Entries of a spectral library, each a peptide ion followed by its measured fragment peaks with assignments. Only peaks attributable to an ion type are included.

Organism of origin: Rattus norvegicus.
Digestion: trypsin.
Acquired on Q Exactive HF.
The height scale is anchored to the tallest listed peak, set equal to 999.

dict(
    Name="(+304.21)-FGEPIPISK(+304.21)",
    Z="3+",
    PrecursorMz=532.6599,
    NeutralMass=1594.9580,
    Mz=[183.113, 183.149, 187.071, 201.123, 211.144, 227.103, 298.176, 305.214, 424.288, 451.320, 452.283, 509.304, 520.341, 538.352, 610.352, 633.426, 638.347, 651.436, 730.478, 735.400, 748.489, 820.489, 848.484],
    intensity=[17, 454, 21, 16, 100, 12, 18, 52, 28, 114, 126, 121, 14, 751, 112, 10, 999, 206, 27, 209, 459, 168, 234],
    ann=["internal-IS-18", "internal-PI-28", "internal-GE", "internal-IS", "internal-PI", "internal-EP", "internal-PIS", "intact tag", "a1", "y1", "b1", "b2", "y2-18", "y2", "a3", "y3-18", "b3", "y3", "y4-18", "b4", "y4", "a5", "b5"]
)
Confidence in the match: 0.99